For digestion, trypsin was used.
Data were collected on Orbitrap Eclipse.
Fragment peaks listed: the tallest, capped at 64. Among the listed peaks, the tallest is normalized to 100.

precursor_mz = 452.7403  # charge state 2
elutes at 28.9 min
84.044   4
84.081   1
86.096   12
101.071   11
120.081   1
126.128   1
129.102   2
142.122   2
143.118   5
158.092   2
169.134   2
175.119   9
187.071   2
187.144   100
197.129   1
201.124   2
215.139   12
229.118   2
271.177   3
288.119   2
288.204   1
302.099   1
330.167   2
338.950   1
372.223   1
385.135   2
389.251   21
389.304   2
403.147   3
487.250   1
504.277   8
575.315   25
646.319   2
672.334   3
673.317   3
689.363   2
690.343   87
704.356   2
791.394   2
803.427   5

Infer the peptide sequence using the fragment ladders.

Precursor at m/z 452.7403 and 2+, hence neutral mass 903.466 Da.

Stepping through the y ions from the C-terminus, beginning from water plus a proton (19.018):
y1 175.119: +156.101 = R
y2 288.204: +113.085 = L/I
y3 389.251: +101.047 = T
y4 504.277: +115.026 = D
y5 575.315: +71.038 = A
y6 690.343: +115.028 = D
y7 803.427: +113.084 = L/I
Spacing between the final y ion and MH+: 101.05 = T

In the b series, reading runs from the N-terminus and begins at a proton (1.007):
b2 215.139: +214.132 = perhaps L/I + T (order unknown)
b3 330.167: +115.028 = D

The sequence assigned to this spectrum is TLDADTLR, and its computed mass is 903.466 Da. The mass differences alone cannot distinguish L from I.

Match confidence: secure
Fragment ions:
  175.12 y1
  288.20 y2
  389.25 y3
  504.28 y4
  575.32 y5
  690.34 y6
  803.43 y7
  215.14 b2
  330.17 b3
  158.09 y1-NH3
  271.18 y2-NH3
  372.22 y3-NH3
  487.25 y4-NH3
  672.33 y6-H2O
  673.32 y6-NH3
  197.13 b2-H2O
  187.14 a2
  187.07 internal DA
  201.12 internal LD-CO
  229.12 internal LD
  288.12 internal ADT
  302.10 internal DAD
  403.15 internal DADT
  86.10 immonium L/I